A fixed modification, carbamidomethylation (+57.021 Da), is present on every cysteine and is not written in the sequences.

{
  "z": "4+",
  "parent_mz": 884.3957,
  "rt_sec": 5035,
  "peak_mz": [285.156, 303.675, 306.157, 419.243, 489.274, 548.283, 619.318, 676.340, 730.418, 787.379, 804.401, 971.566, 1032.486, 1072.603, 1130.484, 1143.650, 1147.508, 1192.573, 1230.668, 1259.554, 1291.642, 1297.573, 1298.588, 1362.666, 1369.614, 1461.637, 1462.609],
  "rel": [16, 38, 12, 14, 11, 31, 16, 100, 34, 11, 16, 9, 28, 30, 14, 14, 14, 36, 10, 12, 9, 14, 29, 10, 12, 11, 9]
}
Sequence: GVSADNYSYDNKLNSAFNIGEQDNNQGAELMR (0.90)
PTMs: none
Formula: C147H224N44O56S
Mass error: -6.1 ppm
Bonds covered: 9 of 31
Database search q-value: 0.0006
Source protein: Regulatory protein MsrR (IGS65_004160, A0AAX1K4H7)
Protein positions: 236-267
Measured neutral mass: 3533.554 Da
Peak identities:
internal NIG 285.156
y2 306.157
y3 419.243
y4 548.283
y5 619.318
y6 676.340
y7-NH3 787.379
y7 804.401
y9 1032.486
y10-NH3 1130.484
y10 1147.508
y13 1461.637

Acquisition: The sample was sourced from Streptococcus mutans serotype C. Recorded for this sample: material: cytoplasmic membrane; medium: Terleckyj defined medium; genotype: wild type. Proteolysis: trypsin. MS instrument: Q Exactive HF.